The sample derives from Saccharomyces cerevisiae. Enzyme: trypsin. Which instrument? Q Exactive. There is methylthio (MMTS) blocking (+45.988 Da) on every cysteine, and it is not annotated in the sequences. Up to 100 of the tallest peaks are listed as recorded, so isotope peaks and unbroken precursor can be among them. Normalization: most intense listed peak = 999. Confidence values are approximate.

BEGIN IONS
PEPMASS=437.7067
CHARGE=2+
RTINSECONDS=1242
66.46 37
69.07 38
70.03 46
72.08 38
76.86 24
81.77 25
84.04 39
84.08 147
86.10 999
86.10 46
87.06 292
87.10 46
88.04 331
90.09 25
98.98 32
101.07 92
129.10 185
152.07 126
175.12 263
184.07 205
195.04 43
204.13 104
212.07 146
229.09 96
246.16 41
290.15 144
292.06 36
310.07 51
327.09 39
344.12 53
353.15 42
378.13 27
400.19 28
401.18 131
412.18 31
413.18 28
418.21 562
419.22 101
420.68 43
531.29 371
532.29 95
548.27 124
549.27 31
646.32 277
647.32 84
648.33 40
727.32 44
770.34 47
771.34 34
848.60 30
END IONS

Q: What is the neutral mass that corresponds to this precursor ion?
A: Evaluating 2 × (m/z − 1.00728) gives 873.399 Da.

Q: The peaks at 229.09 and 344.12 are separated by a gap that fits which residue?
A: Observed difference: 115.03. Matching residue: aspartate (D). Residue mass: 115.03.

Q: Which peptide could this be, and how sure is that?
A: {"NNDIQDR": "90%"}

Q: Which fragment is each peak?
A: 175.12 -> y1, 290.15 -> y2, 418.21 -> y3, 531.29 -> y4, 646.32 -> y5, 229.09 -> b2, 344.12 -> b3, 400.19 -> y3-H2O, 401.18 -> y3-NH3, 212.07 -> b2-NH3, 327.09 -> b3-NH3, 87.06 -> a1, 84.04 -> Imm-Q-NH3, 86.10 -> Imm-L/I, 88.04 -> Imm-D, 101.07 -> Imm-Q, 87.10 -> Imm-L/I isotope, 532.29 -> y4 isotope, 647.32 -> y5 isotope, 648.33 -> y5 2nd isotope

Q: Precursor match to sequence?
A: We calculate m/z 437.7043, so the error is +5.5 ppm.